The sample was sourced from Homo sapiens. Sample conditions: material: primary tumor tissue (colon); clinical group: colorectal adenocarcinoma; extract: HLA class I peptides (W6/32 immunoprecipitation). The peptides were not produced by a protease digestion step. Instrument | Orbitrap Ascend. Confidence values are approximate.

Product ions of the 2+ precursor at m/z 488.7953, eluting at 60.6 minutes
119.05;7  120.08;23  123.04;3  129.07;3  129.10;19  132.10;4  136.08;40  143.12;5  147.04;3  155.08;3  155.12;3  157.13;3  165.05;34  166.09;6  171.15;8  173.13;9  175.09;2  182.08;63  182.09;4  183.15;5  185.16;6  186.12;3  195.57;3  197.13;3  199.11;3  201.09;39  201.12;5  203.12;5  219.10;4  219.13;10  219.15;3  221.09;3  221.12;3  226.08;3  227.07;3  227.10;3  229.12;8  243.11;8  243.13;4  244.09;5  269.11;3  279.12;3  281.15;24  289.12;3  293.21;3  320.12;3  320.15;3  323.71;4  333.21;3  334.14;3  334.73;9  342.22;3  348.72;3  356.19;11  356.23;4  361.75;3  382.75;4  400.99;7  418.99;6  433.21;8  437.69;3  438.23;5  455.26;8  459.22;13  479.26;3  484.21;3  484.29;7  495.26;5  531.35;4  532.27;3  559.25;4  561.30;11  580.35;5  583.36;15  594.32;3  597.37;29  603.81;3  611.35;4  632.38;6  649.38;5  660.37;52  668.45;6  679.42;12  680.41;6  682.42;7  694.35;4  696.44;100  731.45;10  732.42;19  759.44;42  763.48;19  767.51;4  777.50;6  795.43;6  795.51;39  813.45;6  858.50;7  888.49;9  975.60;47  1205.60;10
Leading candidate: LKNGALVVY
Confidence: 0.95
Could also be: none
Modifications: none | Elemental formula: C46H77N11O12 | Bonds covered: 5 of 8 | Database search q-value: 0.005 | Source protein: LIX1-like protein (LIX1L, Q8IVB5) | Location: 118-126 | Precursor neutral mass: 975.576 Da | Order taken from the database: L1-N3, G4-A5
Annotated peaks: imm Y 136.08, y1 182.08, internal-NGA 243.11, y2 281.15, b7 2+ 348.72, internal-NGAL 356.19, b3 356.23, b5 484.29, b6-NH3 580.35, b6 597.37, a7 668.45, b7-NH3 679.42, b7 696.44, a8 767.51, b8-H2O 777.50, b8 795.51